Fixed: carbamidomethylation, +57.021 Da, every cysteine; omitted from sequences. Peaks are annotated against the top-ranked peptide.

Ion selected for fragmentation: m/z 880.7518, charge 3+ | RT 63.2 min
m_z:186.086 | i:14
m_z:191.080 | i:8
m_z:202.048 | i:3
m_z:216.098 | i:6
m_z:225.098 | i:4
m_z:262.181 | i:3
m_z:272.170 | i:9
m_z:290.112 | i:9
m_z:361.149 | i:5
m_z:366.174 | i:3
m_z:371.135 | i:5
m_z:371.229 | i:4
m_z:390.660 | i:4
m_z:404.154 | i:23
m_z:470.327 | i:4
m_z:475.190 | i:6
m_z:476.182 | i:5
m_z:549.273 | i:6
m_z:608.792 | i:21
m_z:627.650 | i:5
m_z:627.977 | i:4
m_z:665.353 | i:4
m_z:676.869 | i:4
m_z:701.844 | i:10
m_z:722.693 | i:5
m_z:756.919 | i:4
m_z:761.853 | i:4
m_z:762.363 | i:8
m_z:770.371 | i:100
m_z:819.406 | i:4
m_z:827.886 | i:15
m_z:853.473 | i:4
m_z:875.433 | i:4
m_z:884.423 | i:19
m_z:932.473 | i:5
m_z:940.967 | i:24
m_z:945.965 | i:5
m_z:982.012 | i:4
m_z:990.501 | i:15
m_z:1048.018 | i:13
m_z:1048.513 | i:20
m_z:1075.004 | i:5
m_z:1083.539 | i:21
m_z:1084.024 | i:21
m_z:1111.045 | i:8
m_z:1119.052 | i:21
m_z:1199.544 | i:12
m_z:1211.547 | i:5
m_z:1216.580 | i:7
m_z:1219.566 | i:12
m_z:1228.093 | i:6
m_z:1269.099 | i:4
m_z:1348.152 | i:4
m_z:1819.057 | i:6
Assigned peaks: {"y4": 549.273, "y6 +NR": 819.406, "y10": 1216.580, "y10(2+)": 608.792, "y12(2+) +SV": 701.844, "y13(2+) +H": 770.371, "y14(2+) +D": 827.886, "y15(2+) +I": 884.423, "y16(2+) +I": 940.967, "y17(2+) +V": 990.501, "y18(2+) +D": 1048.018, "y19(2+) +A": 1083.539, "y20(2+) +A": 1119.052, "y21(2+) +W[Dioxidation]": 1228.093, "b2 +NA": 186.086, "b3 +W[Dioxidation]": 404.154, "b4 +A": 475.190, "y10-17": 1199.544, "y13-17(2+)": 761.853, "y15-18(2+)": 875.433, "y16-17(2+)": 932.473, "y19-17(2+)": 1075.004, "y21-17(2+)": 1219.566, "internal-HS": 225.098, "internal-AW[Dioxidation]": 290.112, "internal-AW[Dioxidation]A": 361.149, "internal-IDH": 366.174, "y18(2+) 13C": 1048.513}
Best match: NAW[Dioxidation]AADVIIDHSVPGNENRPNYR [0.90]
Mods: dioxidation on W3
Molecular formula: C113H170N36O38
Precursor mass error: -5.3 ppm
Intensity explained: 73%
Bonds covered: 13 of 22
Taxon: Nitrospira moscoviensis
Precursor neutral mass: 2639.234 Da
Order taken from the database: N1-A2, S12-V13, P14-E17, N18-R19, P20-R23

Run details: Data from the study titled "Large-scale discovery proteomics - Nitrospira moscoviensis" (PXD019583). The sample was obtained from Nitrospira moscoviensis. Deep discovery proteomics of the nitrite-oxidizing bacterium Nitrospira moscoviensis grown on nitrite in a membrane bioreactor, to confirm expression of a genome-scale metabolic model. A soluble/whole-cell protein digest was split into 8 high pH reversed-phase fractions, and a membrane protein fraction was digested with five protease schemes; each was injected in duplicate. Conditions of this sample: run type: fraction series; strain: M-1; genome: NZ_CP011801.1; material: cells; medium: NOB mineral salts medium with nitrite; setting: membrane bioreactor, steady state; extract: soluble protein fraction, high pH reversed-phase fractionated; fraction: high pH fraction 6. The digestion used trypsin. Source instrument: Q Exactive.